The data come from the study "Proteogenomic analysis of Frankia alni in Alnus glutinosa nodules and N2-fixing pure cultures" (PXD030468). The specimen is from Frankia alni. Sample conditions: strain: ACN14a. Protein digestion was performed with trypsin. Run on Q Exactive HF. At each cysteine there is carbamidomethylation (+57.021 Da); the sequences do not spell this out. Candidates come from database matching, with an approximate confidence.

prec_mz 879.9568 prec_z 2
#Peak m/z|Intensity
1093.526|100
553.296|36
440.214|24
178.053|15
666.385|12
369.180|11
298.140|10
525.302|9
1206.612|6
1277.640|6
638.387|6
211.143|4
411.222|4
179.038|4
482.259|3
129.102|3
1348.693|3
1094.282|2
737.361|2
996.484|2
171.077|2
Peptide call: IPAEAAIPASTPSGASYR 90%
Calculated monoisotopic mass: 1757.8948 Da | Error: +2.4 ppm | Matched intensity: 86% | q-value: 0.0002 | Protein match: Phosphoribosylformylglycinamidine cyclo-ligase (purM, Q0RUD2) | Protein's organism: Frankia alni | Neutral mass: 1757.899 Da
Fragment ions: 737.36 y7, 996.48 y10, 1093.53 y11, 1206.61 y12, 1277.64 y13, 1348.69 y14, 211.14 b2, 411.22 b4, 482.26 b5, 553.30 b6, 666.39 b7, 525.30 a6, 638.39 a7, 298.14 internal-PAE, 440.21 internal-PAEAA